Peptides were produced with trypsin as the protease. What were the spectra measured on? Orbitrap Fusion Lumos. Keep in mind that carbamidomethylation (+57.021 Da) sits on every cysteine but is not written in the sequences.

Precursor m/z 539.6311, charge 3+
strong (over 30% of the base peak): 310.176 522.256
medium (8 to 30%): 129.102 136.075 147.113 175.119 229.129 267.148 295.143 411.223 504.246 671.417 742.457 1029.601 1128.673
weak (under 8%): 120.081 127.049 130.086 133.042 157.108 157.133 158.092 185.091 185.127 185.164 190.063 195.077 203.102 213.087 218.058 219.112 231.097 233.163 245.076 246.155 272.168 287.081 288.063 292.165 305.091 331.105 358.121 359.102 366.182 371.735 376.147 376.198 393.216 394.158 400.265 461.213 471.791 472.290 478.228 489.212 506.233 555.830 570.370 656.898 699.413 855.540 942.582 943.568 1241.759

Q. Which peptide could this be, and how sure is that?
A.
1) CGSALVSSLATGLKPR [firm, 99%]

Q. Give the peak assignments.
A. 133.042 is a1, 157.108 is y1-H2O, 158.092 is y1-NH3, 175.119 is y1, 190.063 is a2, 218.058 is b2, 272.168 is y2, 287.081 is b3-H2O, 305.091 is b3, 358.121 is b4-H2O, 371.735 is y7^2, 400.265 is y3, 471.791 is y9^2, 472.290 is y9^2 iso1, 489.212 is b5, 555.830 is y11-H2O^2, 570.370 is y5, 656.898 is y13^2, 671.417 is y6, 742.457 is y7, 855.540 is y8, 942.582 is y9, 1029.601 is y10, 1128.673 is y11, 1241.759 is y12

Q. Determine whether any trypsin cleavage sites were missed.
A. There are none.

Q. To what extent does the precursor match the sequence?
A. The calculated m/z equals 539.6311; accordingly, the error equals -0.1 ppm.

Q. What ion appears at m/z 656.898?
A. m/z 656.898 corresponds to y13^2, i.e. the last 13 residues (ALVSSLATGLKPR), charge 2+.

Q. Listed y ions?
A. y1, y2, y3, y5, y6, y7, y8, y9, y10, y11, y12 and y13.